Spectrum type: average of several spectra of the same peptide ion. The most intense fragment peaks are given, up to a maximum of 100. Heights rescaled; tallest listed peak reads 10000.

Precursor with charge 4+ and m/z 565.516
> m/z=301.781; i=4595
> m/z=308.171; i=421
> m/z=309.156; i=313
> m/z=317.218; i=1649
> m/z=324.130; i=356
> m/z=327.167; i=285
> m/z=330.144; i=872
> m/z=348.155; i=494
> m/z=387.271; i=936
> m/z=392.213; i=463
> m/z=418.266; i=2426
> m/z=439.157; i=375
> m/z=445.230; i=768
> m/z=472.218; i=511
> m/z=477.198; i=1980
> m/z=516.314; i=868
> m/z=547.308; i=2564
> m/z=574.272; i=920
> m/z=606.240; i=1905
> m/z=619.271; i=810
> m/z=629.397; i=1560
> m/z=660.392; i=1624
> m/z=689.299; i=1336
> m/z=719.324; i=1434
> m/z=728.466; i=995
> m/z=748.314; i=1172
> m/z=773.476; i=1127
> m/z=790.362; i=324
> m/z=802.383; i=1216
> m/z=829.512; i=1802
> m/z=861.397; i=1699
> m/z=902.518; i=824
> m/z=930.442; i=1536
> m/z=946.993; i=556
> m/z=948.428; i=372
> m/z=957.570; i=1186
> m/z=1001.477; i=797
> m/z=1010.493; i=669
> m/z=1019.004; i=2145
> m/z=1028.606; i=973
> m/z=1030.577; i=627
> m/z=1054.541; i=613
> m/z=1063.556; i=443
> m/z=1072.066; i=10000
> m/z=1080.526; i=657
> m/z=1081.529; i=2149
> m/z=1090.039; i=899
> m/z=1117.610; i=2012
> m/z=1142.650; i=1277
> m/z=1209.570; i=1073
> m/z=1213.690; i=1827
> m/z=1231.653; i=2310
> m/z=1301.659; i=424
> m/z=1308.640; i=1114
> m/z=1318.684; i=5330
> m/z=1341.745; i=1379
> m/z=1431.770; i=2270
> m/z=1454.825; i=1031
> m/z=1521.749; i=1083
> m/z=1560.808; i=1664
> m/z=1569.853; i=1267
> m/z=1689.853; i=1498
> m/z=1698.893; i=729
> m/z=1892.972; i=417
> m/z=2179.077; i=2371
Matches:
1) AAPSYEELSNS(+79.97)QELLETGIK | 0.65
2) AAPSYEELS(+79.97)NSQELLETGIK | 0.30
The peaks do not settle the modification site.
Source protein: ATP synthase subunit beta (atpD, P0ABB4)
Species: Escherichia coli
Annotation for the first candidate:
b4-H2O	309.16
y3	317.22
b4	327.17
PSY-H2O internal	330.14
PSY internal	348.16
y4	418.27
b5-H2O	472.22
PSYE internal	477.20
y5	547.31
PSYEE internal	606.24
b6	619.27
y6	660.39
PSYEEL internal	719.32
b7	748.31
y7	773.48
b8	861.40
y8	902.52
b9	948.43
y9	1030.58

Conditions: The sample comes from Escherichia coli. Fragment ions were generated by HCD.